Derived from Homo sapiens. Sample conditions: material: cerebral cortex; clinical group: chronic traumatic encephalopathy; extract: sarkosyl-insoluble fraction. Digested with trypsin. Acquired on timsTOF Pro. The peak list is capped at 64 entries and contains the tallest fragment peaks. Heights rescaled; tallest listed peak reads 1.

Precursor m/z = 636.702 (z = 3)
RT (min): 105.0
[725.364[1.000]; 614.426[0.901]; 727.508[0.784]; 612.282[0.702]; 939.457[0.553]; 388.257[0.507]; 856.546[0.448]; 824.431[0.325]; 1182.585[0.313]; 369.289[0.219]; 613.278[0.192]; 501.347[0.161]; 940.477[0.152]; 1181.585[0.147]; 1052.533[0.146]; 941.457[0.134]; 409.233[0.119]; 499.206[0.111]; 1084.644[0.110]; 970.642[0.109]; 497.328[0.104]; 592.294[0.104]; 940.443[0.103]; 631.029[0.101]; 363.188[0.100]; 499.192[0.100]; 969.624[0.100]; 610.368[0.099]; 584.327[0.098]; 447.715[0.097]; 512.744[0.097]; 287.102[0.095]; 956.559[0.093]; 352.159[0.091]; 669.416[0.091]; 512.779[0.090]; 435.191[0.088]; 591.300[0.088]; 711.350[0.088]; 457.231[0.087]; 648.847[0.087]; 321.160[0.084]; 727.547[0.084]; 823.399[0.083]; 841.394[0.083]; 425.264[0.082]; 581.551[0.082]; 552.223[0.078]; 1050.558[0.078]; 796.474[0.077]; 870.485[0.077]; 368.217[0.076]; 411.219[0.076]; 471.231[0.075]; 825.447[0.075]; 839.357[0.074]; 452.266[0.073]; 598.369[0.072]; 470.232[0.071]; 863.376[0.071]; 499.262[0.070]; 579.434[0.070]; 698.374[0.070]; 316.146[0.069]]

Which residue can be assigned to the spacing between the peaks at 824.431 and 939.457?
The residue mass of aspartate (D) is 115.027, which matches the gap of 115.026.

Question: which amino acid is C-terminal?
K, lysine.

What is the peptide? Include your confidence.
1. DVHM[Oxidation]LLVDLELLLGIAK 99%

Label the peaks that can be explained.
352.159 -> b3; 363.188 -> b6(2+); 388.257 -> y4; 457.231 -> int. VDLE; 470.232 -> b8(2+); 499.192 -> b4; 501.347 -> y5; 591.300 -> b10(2+); 612.282 -> b5; 614.426 -> y6; 631.029 -> prec-NH3(3+); 725.364 -> b6; 727.508 -> y7; 824.431 -> b7; 856.546 -> y8; 939.457 -> b8; 969.624 -> y9; 1052.533 -> b9; 1084.644 -> y10; 1181.585 -> b10

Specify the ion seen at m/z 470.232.
You are looking at b8(2+) at m/z 470.232, which corresponds to the first 8 residues (DVHMLLVD), charge 2+.

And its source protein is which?
Alpha-mannosidase 2C1 (MAN2C1, Q9NTJ4), residues 184 to 200.